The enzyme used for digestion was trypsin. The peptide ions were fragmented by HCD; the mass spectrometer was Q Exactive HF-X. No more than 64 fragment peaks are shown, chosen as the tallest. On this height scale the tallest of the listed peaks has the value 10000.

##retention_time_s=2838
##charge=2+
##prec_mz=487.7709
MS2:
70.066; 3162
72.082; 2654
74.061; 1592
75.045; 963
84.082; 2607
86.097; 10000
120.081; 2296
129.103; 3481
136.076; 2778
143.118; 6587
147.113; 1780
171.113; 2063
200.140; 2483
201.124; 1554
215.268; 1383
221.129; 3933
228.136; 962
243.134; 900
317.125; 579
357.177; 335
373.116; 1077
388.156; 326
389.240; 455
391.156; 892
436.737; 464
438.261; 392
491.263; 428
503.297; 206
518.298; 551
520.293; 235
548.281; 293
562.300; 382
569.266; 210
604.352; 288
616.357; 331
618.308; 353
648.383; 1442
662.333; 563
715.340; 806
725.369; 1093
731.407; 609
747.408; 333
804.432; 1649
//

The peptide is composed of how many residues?
Peptide length = 9 residues.

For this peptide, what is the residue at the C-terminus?
It is lysine (K).

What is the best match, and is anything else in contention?
GLGMQVLEK, probability 98%

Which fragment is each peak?
immonium V at 72.082, immonium K-NH3 at 84.082, immonium L/I at 86.097, y_1-H2O at 129.103, a_2 at 143.118, y_1 at 147.113, b_2 at 171.113, a_3 at 200.140, b_3 at 228.136, LE internal at 243.134, y_3 at 389.240, y_6 at 747.408, y_7 at 804.432